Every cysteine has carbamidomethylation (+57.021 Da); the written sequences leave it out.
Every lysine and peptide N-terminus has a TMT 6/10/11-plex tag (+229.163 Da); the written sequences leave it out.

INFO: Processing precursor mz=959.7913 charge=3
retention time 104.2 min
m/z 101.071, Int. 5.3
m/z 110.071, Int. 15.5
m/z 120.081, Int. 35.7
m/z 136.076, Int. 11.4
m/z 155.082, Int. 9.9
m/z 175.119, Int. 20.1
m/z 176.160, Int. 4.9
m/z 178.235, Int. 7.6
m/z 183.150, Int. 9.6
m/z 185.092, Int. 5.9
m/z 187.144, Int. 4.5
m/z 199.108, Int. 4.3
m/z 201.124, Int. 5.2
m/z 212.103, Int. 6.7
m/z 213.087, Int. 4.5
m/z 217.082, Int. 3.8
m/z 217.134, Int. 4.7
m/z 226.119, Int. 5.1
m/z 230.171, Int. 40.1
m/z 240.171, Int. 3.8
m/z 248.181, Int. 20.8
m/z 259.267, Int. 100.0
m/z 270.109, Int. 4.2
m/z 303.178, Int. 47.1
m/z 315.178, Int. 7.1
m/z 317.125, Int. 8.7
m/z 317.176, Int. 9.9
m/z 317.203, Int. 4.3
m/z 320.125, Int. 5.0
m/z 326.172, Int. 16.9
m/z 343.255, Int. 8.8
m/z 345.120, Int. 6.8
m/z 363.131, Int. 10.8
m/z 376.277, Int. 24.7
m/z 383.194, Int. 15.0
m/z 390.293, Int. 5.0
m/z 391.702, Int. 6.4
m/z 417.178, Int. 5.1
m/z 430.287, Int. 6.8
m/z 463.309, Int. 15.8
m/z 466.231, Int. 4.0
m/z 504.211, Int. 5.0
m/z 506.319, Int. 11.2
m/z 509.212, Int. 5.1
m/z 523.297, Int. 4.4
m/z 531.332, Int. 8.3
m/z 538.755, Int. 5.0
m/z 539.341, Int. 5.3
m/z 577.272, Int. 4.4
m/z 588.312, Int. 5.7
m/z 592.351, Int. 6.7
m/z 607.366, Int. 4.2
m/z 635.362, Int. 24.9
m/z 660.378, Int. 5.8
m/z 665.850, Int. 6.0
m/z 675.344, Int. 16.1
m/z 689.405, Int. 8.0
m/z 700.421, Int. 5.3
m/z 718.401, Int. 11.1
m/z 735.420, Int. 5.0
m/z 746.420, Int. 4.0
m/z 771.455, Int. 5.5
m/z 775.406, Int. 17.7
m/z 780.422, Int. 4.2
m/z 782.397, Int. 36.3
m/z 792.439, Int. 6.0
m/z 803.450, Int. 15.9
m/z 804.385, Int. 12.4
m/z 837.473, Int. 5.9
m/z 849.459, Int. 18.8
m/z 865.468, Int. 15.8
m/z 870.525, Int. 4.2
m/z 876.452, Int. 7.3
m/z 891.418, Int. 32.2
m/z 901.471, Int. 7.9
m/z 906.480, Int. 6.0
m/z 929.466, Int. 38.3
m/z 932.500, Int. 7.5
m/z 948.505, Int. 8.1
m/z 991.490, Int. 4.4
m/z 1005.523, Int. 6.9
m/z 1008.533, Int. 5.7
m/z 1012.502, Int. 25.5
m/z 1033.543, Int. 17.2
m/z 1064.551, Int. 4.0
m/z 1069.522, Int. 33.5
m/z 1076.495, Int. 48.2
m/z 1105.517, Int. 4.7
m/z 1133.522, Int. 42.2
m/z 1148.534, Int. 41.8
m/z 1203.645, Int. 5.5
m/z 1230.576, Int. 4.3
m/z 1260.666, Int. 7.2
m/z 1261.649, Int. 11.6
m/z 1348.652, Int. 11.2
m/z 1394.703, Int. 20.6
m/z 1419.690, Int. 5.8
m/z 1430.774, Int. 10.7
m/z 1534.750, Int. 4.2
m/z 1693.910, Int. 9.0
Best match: LYEM(ox)FM(ox)GPLDASIAWSESGLDGAR (prob. 0.99)
Theoretical neutral mass: 2876.3564 Da
Error: -1.5 ppm
Observed mass: 2876.352 Da
Order not fixed by the main ion series: L9-D10, S12-I13, A14-W15, G19-D21, G22-A23
Peaks accounted for: 175.119 -> y1 | 303.178 -> y3 | 588.312 -> y6 | 675.344 -> y7 | 804.385 -> y8 | 891.418 -> y9 | 1148.534 -> y11 | 1348.652 -> y13 | 1419.690 -> y14 | 343.255 -> b1 | 506.319 -> b2 | 635.362 -> b3 | 782.397 -> b4 | 929.466 -> b5 | 1076.495 -> b6 | 1133.522 -> b7 | 1230.576 -> b8 | 718.401 -> b4-64 | 865.468 -> b5-64 | 1012.502 -> b6-64 | 1069.522 -> b7-64 | 607.366 -> a3 | 901.471 -> a5 | 326.172 -> internal PLD | 383.194 -> internal GPLD | 120.081 -> Imm-F | 136.076 -> Imm-Y | 230.171 -> tag ion

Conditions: The sample analysed here came from Bacillus subtilis PY79. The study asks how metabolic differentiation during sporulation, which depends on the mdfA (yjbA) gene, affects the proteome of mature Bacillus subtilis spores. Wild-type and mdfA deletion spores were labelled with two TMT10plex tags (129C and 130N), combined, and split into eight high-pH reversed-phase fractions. Sample details: strain: PY79; material: mature spores; extract: high pH reversed-phase peptide fraction; fraction: 4. The proteins were cleaved with trypsin. The experiment used Orbitrap Fusion as its mass spectrometer.